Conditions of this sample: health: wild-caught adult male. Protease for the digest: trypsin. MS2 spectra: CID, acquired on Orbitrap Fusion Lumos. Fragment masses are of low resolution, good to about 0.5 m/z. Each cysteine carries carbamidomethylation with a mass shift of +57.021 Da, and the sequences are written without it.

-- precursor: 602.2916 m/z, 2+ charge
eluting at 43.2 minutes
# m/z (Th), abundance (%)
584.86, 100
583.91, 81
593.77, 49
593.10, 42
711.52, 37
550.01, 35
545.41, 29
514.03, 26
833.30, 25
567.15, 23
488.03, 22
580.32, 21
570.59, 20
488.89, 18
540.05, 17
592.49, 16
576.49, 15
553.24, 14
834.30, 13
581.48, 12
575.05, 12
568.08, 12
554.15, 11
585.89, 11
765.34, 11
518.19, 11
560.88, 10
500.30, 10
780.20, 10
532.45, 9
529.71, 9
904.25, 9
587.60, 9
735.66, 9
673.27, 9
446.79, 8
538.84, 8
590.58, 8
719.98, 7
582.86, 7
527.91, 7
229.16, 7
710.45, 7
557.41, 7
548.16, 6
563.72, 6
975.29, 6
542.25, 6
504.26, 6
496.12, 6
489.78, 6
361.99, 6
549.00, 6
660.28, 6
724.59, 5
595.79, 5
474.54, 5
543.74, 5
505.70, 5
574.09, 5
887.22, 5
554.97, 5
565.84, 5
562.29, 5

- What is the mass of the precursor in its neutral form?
  1202.569 Da, calculated as (m/z − 1.00728) × 2.

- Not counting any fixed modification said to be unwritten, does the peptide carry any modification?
  The answer is no.

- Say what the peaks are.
  y4 at 545.41 | y5 +Q at 673.27 | y6 +C at 833.30 | y7 +A at 904.25 | b2 +LD at 229.16 | parent-H2O^2 at 593.77 | y6 isotope at 834.30

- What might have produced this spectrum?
  LDAACQELQR
Confidence: 0.99

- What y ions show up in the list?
  y4, y5, y6 and y7.

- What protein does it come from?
  Uncharacterized protein (PIBRA_LOCUS1580, A0A9P0SZB5, Pieris brassicae), residues 142 to 151; it is shared, with other genes numbering 1.

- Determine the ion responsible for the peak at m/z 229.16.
  The peak at m/z 229.16 belongs to b2, i.e. the first 2 residues (LD), charge 1+.

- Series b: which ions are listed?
  b2.